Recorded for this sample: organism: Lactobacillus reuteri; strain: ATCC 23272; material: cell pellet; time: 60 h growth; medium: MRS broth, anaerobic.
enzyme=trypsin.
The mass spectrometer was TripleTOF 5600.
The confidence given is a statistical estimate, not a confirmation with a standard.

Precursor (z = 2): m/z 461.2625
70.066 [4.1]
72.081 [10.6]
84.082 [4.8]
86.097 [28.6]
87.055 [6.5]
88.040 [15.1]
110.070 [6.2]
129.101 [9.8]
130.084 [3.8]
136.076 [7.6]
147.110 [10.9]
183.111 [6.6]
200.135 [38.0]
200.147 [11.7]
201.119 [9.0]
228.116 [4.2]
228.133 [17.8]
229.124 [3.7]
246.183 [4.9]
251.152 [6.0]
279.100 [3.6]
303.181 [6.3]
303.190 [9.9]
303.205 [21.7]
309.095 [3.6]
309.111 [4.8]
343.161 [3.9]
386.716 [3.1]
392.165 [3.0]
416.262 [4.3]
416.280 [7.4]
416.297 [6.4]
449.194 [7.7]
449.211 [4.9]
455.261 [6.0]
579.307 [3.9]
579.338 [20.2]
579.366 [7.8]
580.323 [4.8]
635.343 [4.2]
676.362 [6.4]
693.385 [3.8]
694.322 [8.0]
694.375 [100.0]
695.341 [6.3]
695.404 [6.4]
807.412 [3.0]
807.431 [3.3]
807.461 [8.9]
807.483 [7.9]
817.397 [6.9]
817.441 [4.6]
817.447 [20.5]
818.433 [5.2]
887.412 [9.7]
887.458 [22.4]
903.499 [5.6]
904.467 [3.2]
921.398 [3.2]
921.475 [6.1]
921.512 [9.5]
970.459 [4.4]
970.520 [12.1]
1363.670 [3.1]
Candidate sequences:
1. NLDYLGVK	0.99
Modifications: none
Elemental formula: C42H68N10O13
Monoisotopic mass: 920.4967 Da
Precursor mass error: +14.9 ppm
Share of listed intensity explained: 55%
Cleavages seen: 7 of 7
Source protein: Acetate kinase (ackA, A5VM98)
Location: 344-351
Species: Limosilactobacillus reuteri
Marked peaks: 147.110 y1+; 246.183 y2+; 303.205 y3+; 416.280 y4+; 579.338 y5+; 694.375 y6+; 807.461 y7+; 228.133 b2+; 343.161 b3+; 129.101 y1-H2O+; 130.084 y1-NH3+; 676.362 y6-H2O+; 87.055 a1+; 200.135 a2+; 921.512 prec+; 279.100 internal DY; 72.081 imm V; 84.082 imm K-NH3; 86.097 imm L/I; 88.040 imm D; 136.076 imm Y